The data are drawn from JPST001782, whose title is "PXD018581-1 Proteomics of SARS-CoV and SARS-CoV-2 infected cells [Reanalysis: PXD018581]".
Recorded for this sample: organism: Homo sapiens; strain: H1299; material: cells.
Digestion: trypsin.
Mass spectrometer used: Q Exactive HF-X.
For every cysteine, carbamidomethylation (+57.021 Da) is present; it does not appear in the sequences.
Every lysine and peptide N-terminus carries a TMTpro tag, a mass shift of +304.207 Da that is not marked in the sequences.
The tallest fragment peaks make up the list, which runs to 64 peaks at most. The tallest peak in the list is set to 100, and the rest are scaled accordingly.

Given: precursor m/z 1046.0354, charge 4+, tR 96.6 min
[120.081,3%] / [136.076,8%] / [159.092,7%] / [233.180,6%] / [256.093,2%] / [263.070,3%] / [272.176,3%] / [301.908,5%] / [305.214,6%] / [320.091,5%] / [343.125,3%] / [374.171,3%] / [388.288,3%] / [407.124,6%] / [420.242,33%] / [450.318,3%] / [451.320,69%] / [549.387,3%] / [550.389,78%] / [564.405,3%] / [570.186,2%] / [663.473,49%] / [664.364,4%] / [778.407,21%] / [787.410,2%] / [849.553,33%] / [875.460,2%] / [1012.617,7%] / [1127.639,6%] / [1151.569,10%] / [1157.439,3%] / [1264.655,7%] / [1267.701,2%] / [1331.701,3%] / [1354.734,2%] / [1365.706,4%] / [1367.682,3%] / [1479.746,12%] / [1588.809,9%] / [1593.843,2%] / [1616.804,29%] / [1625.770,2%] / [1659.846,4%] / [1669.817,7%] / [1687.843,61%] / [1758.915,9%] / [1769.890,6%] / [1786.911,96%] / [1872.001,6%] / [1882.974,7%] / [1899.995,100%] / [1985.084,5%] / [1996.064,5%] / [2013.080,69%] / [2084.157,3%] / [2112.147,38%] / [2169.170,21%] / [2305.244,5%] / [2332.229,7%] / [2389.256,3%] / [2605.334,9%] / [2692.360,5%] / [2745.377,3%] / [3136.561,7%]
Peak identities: 1900.00 is b14, 1786.91 is b13, 550.39 is y2, 451.32 is y1, 2013.08 is b15, 1687.84 is b12, 663.47 is y3, 2112.15 is b16, 849.55 is y4, 420.24 is b1, 1616.80 is b11, 778.41 is b4, 2169.17 is b17, 1479.75 is b10, 1151.57 is b7, 2605.33 is b21, 1588.81 is a11, 1758.92 is a13, 136.08 is immonium Y, 2332.23 is b18, 159.09 is immonium W, 1882.97 is b14-NH3, 1264.66 is b8, 1012.62 is y5, 1669.82 is b12-H2O, 1769.89 is b13-NH3, 407.12 is SGM(+15.99)D internal, 1872.00 is a14, 1127.64 is y6, 305.21 is cleaved tag, 2692.36 is b22, 1985.08 is a15, 320.09 is GM(+15.99)D internal, 1996.06 is b15-NH3, 1365.71 is b9, 664.36 is b3, 1659.85 is a12, 374.17 is PFE internal, 2389.26 is b19, 2084.16 is a16, 263.07 is M(+15.99)D internal, 1331.70 is y8, 2745.38 is b23-H2O, 120.08 is immonium F, 1267.70 is y8-CH4SO, 1354.73 is y9-CH4SO, 875.46 is b5
Peptide call: DPFNPFELTNHAVLLVGYGTDSASGM(+15.99)DYWIVK 99%
Modifications: oxidation on M26
Precursor mass error: +0.3 ppm
Matched intensity: 94%
Bonds covered: 26 of 31
Neutral mass: 4180.112 Da